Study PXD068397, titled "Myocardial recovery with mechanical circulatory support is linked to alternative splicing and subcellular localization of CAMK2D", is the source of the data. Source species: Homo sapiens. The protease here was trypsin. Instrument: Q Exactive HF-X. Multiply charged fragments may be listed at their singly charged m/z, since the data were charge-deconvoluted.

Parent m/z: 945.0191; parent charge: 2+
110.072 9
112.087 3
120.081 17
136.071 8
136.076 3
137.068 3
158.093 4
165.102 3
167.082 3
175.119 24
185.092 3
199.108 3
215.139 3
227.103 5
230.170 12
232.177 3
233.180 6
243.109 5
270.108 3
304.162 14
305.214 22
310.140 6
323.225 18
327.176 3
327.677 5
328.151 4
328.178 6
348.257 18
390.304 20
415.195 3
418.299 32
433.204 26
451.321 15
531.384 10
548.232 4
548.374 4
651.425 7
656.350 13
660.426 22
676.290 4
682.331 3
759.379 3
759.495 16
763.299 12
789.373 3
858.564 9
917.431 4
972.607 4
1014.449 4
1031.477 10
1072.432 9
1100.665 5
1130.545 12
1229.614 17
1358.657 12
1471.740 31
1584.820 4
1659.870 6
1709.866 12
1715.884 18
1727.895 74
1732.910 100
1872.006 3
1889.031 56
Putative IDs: {"[TMTpro]-ILEVVNQIQDEER": "99%"}
Modified residues: a TMTpro tag on the N-terminus
Formula: C75[13C]7H138N20[15N]2O28
Mass error: +0.5 ppm
From protein: Endonuclease domain-containing 1 protein (ENDOD1, O94919)
Protein's organism: Homo sapiens
Observed mass: 1888.024 Da
Order taken from the database: none
Fragment matches: 112.087 = imm(R-NH3); 158.093 = y1-NH3; 175.119 = y1; 304.162 = y2; 305.214 = intact tag; 390.304 = a1; 415.195 = y3-H2O; 418.299 = b1; 433.204 = y3; 531.384 = b2; 548.232 = y4; 660.426 = b3; 676.290 = y5; 759.495 = b4; 789.373 = y6; 858.564 = b5; 917.431 = y7; 972.607 = b6; 1014.449 = y8-NH3; 1031.477 = y8; 1100.665 = b7; 1130.545 = y9; 1229.614 = y10; 1358.657 = y11; 1471.740 = y12; 1889.031 = parent